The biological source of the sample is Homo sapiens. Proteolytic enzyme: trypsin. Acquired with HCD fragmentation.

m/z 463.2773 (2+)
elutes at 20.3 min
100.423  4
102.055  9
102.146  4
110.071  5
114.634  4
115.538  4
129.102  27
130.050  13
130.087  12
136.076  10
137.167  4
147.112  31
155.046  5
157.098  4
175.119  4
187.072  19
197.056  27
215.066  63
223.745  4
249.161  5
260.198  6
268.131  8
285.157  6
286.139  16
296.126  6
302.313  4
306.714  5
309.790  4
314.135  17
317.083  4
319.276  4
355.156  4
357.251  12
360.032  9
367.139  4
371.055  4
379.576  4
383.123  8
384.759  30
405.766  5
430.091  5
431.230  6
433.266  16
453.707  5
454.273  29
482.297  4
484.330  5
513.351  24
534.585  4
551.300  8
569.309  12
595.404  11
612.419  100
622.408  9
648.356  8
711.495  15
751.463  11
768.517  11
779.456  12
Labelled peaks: 129.102 y_1-H2O; 130.050 a_1; 130.087 y_1-NH3; 147.112 y_1; 157.098 int GV; 187.072 a_2; 197.056 b_2-H2O; 215.066 b_2; 260.198 y_2; 285.157 b_5^2; 286.139 a_3; 296.126 b_3-H2O; 306.714 y_5^2; 314.135 b_3; 357.251 y_3; 384.759 y_7^2; 454.273 parent-H2O^2; 513.351 y_4; 551.300 b_5-H2O; 569.309 b_5; 595.404 y_5-NH3; 612.419 y_5; 648.356 b_6-H2O; 711.495 y_6; 768.517 y_7; 779.456 b_7
Rank 1: [+42.0106]-DGVVRPLK, 0.99
Formula: C41H72N12O12; Source protein: Fatty acid synthase (FASN, P49327); Position in protein: 1820-1827; Species: Homo sapiens; Measured neutral mass: 924.540 Da